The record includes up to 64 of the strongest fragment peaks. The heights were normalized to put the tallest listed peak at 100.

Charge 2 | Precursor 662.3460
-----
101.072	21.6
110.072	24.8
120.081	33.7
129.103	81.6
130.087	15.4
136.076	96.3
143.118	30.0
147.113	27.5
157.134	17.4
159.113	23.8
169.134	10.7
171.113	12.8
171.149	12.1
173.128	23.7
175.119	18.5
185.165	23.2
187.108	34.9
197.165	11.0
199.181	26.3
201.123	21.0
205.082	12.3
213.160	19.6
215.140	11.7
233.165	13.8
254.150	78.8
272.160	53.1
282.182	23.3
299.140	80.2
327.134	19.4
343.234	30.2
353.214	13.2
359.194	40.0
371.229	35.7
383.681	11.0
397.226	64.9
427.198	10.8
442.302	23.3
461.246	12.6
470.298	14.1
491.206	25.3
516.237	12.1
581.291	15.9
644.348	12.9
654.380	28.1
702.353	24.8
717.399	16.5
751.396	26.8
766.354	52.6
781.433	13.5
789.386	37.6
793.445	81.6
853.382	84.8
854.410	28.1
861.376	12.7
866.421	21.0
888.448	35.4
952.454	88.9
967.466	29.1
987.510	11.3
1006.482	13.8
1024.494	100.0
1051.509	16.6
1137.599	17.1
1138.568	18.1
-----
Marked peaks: y10 at 1024.49, Imm-Y at 136.08, y1-H2O at 129.10, internal IGT-H2O at 254.15, internal IGT at 272.16, internal SIGT at 359.19, b9-H2O at 888.45, b2 at 187.11, y9 at 967.47, y1 at 147.11, y7 at 751.40, a2 at 159.11, b3-H2O at 282.18, y8 at 866.42, y5 at 581.29, y1-NH3 at 130.09, y10-H2O at 1006.48
Rank 1: VSIGTDAVYAAEK, 98%
Modifications: none; Molecular formula: C58H94N14O21; Theoretical neutral mass: 1322.6718 Da; Matched intensity: 37%; Cleavages seen: 7 of 12; Protein match: Imidazole glycerol phosphate synthase hisHF (HIS7, P33734); Protein positions: 361-373; Precursor neutral mass: 1322.677 Da; Order not shown by the fragments: V1-S2, A7-V8, Y9-E12

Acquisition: Source species: Saccharomyces cerevisiae. Sample details: treatment: anti-FLAG pull-down (bait Xrn1-FLAG); extract: SDS-PAGE in-gel tryptic digest. Digestion enzyme: trypsin. Measured on Q Exactive (HCD).